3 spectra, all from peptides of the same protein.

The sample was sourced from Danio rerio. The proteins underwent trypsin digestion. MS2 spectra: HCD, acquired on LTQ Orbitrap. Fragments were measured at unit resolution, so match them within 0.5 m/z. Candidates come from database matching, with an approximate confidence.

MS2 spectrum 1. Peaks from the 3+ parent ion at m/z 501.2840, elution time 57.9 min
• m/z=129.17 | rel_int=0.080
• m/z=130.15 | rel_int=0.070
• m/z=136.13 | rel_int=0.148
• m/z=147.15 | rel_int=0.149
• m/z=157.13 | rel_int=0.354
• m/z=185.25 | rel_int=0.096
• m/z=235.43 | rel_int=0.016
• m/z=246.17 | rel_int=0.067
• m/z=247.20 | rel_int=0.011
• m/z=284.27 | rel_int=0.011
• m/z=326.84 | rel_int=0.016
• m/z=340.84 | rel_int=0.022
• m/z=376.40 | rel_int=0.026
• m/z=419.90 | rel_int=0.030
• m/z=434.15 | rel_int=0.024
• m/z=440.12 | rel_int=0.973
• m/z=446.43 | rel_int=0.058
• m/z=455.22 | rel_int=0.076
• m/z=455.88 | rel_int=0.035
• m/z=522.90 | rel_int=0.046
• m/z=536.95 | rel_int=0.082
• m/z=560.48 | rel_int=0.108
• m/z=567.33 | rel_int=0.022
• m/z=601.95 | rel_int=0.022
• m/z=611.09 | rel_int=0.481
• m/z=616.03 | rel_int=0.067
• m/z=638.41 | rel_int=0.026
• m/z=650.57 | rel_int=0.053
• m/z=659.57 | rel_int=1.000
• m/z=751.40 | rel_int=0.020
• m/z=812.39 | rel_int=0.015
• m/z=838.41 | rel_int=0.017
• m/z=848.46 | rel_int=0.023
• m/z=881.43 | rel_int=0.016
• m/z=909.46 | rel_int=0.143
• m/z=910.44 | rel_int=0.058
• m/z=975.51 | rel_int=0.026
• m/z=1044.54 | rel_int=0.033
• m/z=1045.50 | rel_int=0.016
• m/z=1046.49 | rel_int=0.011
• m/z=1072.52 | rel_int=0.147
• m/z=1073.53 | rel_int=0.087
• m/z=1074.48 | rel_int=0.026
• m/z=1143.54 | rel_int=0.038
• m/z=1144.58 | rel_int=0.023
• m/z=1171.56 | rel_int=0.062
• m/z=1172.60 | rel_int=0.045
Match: ALPTDRPLASAYVK
Certainty: almost certain, 99%
Assignments: 129.17: y1-18; 136.13: immonium Y; 147.15: y1; 157.13: a2; 185.25: b2; 246.17: y2; 440.12: y12(3+); 560.48: y10(2+); 567.33: y5; 601.95: y11-18(2+); 611.09: y11(2+); 638.41: y6; 650.57: y12-18(2+); 659.57: y12(2+); 848.46: y8

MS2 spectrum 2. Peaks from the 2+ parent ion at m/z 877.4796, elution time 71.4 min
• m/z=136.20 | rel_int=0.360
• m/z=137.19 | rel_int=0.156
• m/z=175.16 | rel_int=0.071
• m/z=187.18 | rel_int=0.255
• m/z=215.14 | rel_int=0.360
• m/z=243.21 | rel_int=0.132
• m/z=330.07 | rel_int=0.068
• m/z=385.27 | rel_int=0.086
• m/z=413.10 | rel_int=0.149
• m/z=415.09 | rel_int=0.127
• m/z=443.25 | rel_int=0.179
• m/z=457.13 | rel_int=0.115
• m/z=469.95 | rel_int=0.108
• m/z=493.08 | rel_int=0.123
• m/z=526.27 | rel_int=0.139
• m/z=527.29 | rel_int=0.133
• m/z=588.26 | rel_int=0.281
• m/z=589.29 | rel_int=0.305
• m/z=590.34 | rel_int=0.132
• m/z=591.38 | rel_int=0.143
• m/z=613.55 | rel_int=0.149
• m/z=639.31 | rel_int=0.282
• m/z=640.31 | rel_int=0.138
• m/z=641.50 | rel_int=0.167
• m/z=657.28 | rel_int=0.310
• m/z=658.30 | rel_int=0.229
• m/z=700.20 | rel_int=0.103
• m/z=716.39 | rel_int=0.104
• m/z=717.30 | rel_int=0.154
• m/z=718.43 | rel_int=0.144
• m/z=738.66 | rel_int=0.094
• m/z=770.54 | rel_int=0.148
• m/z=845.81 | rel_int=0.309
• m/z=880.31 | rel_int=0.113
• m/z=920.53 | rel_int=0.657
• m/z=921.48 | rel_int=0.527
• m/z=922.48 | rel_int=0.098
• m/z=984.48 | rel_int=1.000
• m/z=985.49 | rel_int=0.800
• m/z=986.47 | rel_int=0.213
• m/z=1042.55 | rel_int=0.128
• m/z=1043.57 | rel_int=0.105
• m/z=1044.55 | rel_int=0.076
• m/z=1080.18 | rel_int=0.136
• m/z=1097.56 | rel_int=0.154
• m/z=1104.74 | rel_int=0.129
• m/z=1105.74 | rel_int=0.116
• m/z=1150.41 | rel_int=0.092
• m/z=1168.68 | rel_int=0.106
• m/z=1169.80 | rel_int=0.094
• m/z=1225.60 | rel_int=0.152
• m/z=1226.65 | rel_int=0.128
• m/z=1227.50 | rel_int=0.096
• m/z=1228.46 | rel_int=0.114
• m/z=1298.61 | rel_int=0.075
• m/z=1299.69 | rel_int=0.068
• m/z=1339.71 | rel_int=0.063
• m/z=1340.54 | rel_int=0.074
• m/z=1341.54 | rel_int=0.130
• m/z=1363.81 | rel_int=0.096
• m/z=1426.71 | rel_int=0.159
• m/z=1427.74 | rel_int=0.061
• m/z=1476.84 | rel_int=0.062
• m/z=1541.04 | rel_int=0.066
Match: TIIEEAIPM[+15.9949]VSGPKPR
Certainty: almost certain, 99%
Assignments: 175.16: y1; 187.18: a2; 215.14: b2; 457.13: b4; 639.31: b6-18; 640.31: b6-18 M+1; 641.50: y6; 657.28: b6; 770.54: b7 or y14(2+); 984.48: y9; 985.49: y9 M+1; 1097.56: y10; 1168.68: y11; 1169.80: y11 M+1; 1426.71: y13; 1427.74: y13 M+1

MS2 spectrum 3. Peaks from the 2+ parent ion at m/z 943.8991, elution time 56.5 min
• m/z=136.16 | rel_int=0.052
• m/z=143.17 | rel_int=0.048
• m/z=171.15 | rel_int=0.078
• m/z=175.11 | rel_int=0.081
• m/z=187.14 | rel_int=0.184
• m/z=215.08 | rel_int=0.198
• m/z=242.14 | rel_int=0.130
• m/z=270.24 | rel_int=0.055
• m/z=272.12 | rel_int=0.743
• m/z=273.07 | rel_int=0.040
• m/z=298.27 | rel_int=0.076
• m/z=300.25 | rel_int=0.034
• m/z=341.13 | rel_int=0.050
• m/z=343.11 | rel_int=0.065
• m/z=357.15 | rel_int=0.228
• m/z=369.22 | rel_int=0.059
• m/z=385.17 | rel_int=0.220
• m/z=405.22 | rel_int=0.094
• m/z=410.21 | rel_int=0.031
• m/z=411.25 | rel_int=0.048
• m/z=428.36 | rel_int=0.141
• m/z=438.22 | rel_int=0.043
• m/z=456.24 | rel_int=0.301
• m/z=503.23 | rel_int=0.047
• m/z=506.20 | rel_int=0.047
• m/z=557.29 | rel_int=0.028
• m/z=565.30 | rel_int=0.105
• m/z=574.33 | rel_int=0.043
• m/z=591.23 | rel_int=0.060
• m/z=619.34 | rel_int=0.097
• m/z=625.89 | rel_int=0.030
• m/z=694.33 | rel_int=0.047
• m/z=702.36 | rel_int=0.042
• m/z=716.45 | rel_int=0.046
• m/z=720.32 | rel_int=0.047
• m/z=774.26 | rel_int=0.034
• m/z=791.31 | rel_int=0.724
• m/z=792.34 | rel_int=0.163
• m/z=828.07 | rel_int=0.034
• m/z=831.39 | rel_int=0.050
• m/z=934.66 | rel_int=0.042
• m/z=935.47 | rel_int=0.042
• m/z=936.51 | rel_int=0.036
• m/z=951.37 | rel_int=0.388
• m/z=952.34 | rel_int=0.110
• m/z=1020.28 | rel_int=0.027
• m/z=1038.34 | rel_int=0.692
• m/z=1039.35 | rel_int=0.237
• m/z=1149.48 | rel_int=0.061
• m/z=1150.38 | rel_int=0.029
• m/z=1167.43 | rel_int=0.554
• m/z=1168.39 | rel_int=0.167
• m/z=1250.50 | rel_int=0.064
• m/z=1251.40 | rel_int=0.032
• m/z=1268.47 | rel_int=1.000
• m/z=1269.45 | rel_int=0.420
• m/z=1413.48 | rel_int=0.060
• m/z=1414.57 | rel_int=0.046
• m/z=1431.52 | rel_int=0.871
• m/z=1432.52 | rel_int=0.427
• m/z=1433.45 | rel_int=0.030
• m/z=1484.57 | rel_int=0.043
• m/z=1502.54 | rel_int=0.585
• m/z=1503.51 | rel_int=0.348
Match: DVGLAYTESC[+57.0215]PEC[+57.0215]TER
Certainty: almost certain, 99%
Assignments: 136.16: immonium Y; 175.11: y1; 187.14: a2; 215.08: b2; 272.12: b3; 357.15: a4; 385.17: b4; 405.22: y3; 428.36: a5; 438.22: b5-18; 456.24: b5; 565.30: y4; 591.23: a6; 619.34: b6; 694.33: y5; 702.36: b7-18; 716.45: y11(2+); 720.32: b7; 774.26: y6-17; 791.31: y6; 792.34: y6 M+1; 831.39: b8-18; 951.37: y7; 952.34: y7 M+1; 1020.28: y8-18; 1038.34: y8; 1039.35: y8 M+1; 1149.48: y9-18; 1167.43: y9; 1168.39: y9 M+1; 1250.50: y10-18; 1268.47: y10; 1269.45: y10 M+1; 1413.48: y11-18; 1431.52: y11; 1432.52: y11 M+1; 1484.57: y12-18; 1502.54: y12; 1503.51: y12 M+1

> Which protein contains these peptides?
Vitellogenin 7 precursor (vtg7, A3KMS4).

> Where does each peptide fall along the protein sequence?
DVGLAYTESCPECTER (195-210), ALPTDRPLASAYVK (719-732), TIIEEAIPMVSGPKPR (746-761).

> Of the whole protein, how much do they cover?
3% (46 of 1358 residues).